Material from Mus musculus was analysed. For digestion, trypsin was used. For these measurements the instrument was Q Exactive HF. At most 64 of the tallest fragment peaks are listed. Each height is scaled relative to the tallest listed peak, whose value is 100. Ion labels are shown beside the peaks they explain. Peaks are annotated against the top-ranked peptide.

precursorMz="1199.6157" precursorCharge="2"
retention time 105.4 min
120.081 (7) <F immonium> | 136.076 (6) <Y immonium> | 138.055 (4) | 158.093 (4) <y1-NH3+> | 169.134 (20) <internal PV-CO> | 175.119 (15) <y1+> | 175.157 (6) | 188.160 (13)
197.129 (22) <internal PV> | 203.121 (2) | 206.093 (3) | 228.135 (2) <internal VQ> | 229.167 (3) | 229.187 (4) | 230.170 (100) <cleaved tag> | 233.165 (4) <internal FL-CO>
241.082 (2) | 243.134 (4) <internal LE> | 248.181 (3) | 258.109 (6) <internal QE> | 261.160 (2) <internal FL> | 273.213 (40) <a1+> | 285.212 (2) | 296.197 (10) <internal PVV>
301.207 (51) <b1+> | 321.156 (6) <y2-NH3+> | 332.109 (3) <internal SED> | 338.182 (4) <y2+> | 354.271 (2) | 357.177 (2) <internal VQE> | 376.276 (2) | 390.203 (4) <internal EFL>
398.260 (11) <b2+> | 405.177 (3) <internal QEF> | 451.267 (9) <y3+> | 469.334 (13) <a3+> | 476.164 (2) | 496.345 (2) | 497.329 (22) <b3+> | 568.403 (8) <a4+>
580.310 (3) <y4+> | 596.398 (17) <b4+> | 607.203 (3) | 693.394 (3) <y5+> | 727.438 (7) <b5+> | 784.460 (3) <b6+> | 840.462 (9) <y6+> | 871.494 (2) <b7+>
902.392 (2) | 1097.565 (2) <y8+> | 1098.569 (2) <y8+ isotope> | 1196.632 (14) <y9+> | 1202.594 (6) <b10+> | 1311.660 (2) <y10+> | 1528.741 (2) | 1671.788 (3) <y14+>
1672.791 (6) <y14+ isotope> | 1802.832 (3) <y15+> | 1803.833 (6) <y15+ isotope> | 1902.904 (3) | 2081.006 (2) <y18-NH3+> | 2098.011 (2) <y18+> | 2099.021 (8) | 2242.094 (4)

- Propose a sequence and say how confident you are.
  1) [+229.1629]-APVVMGSSEDVQEFLEIYR [0.99]

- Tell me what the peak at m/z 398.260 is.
  m/z 398.260 is assigned as b2+, that is, the first 2 residues (AP), charge 1+.

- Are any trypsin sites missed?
  No.